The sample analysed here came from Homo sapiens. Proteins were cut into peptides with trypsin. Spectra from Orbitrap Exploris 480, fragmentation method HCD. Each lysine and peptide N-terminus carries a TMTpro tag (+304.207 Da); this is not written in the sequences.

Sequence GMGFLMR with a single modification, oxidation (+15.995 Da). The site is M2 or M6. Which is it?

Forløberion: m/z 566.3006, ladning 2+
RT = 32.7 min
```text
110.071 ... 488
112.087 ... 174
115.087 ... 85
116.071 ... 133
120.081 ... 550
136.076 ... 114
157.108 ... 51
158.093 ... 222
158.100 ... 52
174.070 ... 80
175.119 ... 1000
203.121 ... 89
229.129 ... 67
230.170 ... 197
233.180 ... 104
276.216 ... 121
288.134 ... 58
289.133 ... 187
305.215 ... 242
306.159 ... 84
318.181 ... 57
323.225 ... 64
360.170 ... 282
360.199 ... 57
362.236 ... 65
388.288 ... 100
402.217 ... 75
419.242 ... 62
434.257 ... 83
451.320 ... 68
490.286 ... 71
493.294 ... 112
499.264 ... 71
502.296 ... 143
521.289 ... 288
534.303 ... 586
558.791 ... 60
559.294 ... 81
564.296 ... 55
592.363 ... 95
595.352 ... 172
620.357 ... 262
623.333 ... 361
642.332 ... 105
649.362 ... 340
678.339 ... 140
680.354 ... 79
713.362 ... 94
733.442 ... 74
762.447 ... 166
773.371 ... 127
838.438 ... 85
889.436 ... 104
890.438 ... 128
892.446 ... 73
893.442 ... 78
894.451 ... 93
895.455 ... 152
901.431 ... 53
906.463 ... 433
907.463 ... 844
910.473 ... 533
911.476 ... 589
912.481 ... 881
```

GM[Oxidation]GFLMR, with M2 as the site. y2 at 306.159, y5 at 623.333 and b4 at 713.362 can be matched with the modification on M2, but not with it on M6.

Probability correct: 99%
Identified fragments:
y1 +R 175.119
y2 +M 306.159
y3 +L 419.242
y5 +GF 623.333
b1 +G 362.236
b4 +M[Oxidation]GF 713.362
y1-H2O 157.108
y1-NH3 158.093
y2-NH3 289.133
y3-NH3 402.217
b3-CH4SO 502.296
b4-CH4SO 649.362
b5-CH4SO 762.447
precursor-CH4SO²⁺ 534.303
internal-GFL 318.181
imm R-NH3 112.087
imm F 120.081
cleaved tag 305.215